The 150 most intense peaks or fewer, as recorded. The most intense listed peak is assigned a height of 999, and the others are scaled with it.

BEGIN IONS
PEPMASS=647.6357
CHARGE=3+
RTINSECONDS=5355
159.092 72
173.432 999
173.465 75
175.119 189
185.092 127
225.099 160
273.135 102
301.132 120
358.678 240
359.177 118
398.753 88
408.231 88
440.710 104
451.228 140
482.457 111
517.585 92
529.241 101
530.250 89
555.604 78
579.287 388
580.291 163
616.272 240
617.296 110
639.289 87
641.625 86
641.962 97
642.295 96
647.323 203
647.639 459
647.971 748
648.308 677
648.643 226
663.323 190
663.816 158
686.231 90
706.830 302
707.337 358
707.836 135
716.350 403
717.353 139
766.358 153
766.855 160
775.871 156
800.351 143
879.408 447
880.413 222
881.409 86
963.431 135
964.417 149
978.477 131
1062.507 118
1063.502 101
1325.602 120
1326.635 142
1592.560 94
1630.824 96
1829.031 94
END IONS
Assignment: [Formyl]-VTYHSPSYVYHQFER
Estimated probability: 75%
Runners-up: VT[Formyl]YHSPSYVYHQFER (confidence 10%); anything else (confidence 15%)
Neutral mass: 1939.885 Da
Fragment ions (first sequence): 175.119 = y1 | 185.092 = internal SP | 225.099 = internal HS | 273.135 = internal YH-CO | 301.132 = internal YH | 358.678 = y5++ | 359.177 = y5++ 13C | 451.228 = y3 | 529.241 = b4 | 579.287 = y4 | 580.291 = y4 13C | 616.272 = b5 | 641.625 = precursor-H2O+++ | 641.962 = precursor-H2O+++ 13C | 642.295 = precursor-H2O+++ 13C2 | 647.639 = precursor+++ | 647.971 = precursor+++ 13C | 648.308 = precursor+++ 13C2 | 648.643 = precursor+++ 13C3 | 663.323 = y10++ | 706.830 = y11++ | 707.337 = y11++ 13C | 707.836 = y11++ 13C2 | 716.350 = y5 | 717.353 = y5 13C | 766.358 = y12-H2O++ | 766.855 = y12-NH3++ | 800.351 = b7 | 879.408 = y6 | 880.413 = y6 13C | 881.409 = y6 13C2 | 963.431 = b8 | 978.477 = y7 | 1062.507 = b9 | 1063.502 = b9 13C | 1325.602 = y10

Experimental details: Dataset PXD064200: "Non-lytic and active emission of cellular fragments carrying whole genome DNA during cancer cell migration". The sample analysed here came from Mus musculus. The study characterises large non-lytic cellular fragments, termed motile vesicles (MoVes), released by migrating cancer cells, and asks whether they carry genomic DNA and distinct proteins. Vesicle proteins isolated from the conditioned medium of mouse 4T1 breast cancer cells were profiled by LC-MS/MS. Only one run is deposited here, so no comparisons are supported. The enzyme used for digestion was trypsin. Measured on Orbitrap Fusion.